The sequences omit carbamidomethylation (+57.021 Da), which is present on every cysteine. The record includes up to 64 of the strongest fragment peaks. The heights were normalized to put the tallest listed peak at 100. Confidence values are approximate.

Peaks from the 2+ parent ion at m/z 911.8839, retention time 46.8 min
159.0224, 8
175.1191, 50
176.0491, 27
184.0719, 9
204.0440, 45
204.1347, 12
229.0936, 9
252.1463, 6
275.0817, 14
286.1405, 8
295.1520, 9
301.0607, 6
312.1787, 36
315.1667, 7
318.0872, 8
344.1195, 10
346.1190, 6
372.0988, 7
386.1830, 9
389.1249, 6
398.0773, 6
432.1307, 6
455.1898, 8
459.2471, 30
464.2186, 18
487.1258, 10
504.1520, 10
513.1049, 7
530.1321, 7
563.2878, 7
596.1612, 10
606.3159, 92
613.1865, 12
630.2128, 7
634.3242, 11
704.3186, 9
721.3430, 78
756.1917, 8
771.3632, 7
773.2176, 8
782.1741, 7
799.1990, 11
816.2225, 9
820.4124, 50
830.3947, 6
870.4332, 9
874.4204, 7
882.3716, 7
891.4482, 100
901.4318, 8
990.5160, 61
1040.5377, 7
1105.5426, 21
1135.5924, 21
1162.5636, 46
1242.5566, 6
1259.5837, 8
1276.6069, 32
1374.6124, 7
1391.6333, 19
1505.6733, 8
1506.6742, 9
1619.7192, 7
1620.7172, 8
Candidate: (carb)-CNNDNGDVAVDFFHR (prob. 0.90)
Theoretical neutral mass: 1821.7489 Da | Precursor mass error: +2.4 ppm | Explained intensity: 74% | Observed mass: 1821.753 Da
What each peak is:
175.1191	y1
312.1787	y2
459.2471	y3
606.3159	y4
721.3430	y5
820.4124	y6
891.4482	y7
990.5160	y8
1105.5426	y9
1162.5636	y10
1276.6069	y11
1391.6333	y12
1505.6733	y13
1619.7192	y14
204.0440	b1
318.0872	b2
432.1307	b3
295.1520	y2-NH3
704.3186	y5-NH3
874.4204	y7-NH3
1259.5837	y11-NH3
1374.6124	y12-NH3
301.0607	b2-NH3
530.1321	b4-NH3
816.2225	b7-NH3
176.0491	a1
229.0936	int NN
286.1405	int DVA
344.1195	int NND
1506.6742	y13 isotope
1620.7172	y14 isotope

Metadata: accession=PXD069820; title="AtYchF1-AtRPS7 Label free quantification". Taxon: Arabidopsis thaliana. Experimental condition: material: whole seedlings; time: 11 days old. Proteins were cut into peptides with trypsin. The measurements used Orbitrap Fusion Lumos as the mass spectrometer and HCD for fragmentation.